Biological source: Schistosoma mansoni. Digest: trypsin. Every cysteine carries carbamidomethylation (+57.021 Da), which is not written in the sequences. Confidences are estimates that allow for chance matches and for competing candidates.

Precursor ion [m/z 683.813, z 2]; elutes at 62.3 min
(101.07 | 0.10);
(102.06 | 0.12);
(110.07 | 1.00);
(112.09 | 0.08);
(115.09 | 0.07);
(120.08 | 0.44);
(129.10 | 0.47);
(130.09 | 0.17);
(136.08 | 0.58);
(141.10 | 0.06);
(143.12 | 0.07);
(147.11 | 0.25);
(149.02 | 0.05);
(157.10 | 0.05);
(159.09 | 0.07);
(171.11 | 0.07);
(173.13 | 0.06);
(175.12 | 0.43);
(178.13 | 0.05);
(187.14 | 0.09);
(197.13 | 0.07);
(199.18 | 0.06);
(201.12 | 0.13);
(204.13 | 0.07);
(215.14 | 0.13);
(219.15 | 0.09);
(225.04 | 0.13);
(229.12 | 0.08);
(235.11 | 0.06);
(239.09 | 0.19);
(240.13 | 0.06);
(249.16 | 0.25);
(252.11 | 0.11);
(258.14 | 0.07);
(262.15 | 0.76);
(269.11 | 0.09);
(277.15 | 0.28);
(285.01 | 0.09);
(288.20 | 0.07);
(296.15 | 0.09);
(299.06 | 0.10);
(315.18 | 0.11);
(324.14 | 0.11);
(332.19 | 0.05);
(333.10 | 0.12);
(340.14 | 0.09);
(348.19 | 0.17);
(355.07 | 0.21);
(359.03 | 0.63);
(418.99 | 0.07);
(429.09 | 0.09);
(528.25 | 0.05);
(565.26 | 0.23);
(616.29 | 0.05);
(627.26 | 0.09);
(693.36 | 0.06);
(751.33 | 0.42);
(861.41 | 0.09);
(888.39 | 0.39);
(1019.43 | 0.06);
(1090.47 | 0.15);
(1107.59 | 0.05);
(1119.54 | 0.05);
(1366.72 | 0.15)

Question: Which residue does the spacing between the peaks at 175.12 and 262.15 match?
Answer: The gap is 87.03, which matches serine (S), residue mass 87.03.

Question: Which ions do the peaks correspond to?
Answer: 175.12 -> y1 +R; 262.15 -> y2 +S; 565.26 -> y5 +STD; 751.33 -> y6 +W; 888.39 -> y7 +H; 1019.43 -> y8 +M; 1090.47 -> y9 +A; 277.15 -> b2 +IY; 348.19 -> b3 +A; 616.29 -> b5 +MH; 249.16 -> a2; 235.11 -> int. YA; 269.11 -> int. MH; 296.15 -> int. HW-CO; 324.14 -> int. HW; 340.14 -> int. AMH; 110.07 -> immonium H; 112.09 -> immonium R-NH3; 136.08 -> immonium Y; 159.09 -> immonium W

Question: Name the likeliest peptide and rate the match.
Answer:
* IYAMHWSTDSR (confident, 99%)